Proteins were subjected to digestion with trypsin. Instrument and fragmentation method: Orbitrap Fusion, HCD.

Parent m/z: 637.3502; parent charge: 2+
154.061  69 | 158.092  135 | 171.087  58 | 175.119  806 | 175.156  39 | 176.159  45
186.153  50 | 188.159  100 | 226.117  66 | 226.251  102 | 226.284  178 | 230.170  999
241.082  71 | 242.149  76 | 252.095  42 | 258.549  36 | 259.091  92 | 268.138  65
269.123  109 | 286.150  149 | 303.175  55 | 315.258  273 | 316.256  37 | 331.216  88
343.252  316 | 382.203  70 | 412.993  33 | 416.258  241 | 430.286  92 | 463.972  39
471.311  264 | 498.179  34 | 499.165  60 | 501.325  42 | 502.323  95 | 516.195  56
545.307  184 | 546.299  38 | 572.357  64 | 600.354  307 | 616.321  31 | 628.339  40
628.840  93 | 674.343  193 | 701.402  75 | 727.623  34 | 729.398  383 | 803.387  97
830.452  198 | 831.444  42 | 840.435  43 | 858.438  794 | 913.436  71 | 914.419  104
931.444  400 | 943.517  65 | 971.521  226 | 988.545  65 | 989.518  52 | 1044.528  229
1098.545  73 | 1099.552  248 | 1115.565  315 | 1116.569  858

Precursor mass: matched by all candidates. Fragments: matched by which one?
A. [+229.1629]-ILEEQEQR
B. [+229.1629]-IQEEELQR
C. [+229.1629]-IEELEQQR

(B)

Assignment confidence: 99%
Fragment ions: 158.092 [y1-NH3] | 175.119 [y1] | 230.170 [cleaved tag] | 241.082 [int EE-H2O] | 242.149 [int LQ] | 259.091 [int EE] | 286.150 [y2-NH3] | 303.175 [y2] | 315.258 [a1] | 343.252 [b1] | 416.258 [y3] | 471.311 [b2] | 516.195 [int QEEE] | 545.307 [y4] | 572.357 [a3] | 600.354 [b3] | 628.339 [p-H2O++] | 628.840 [p-NH3++] | 674.343 [y5] | 701.402 [a4] | 729.398 [b4] | 803.387 [y6] | 840.435 [b5-H2O] | 858.438 [b5] | 913.436 [y7-H2O] | 914.419 [y7-NH3] | 931.444 [y7] | 971.521 [b6]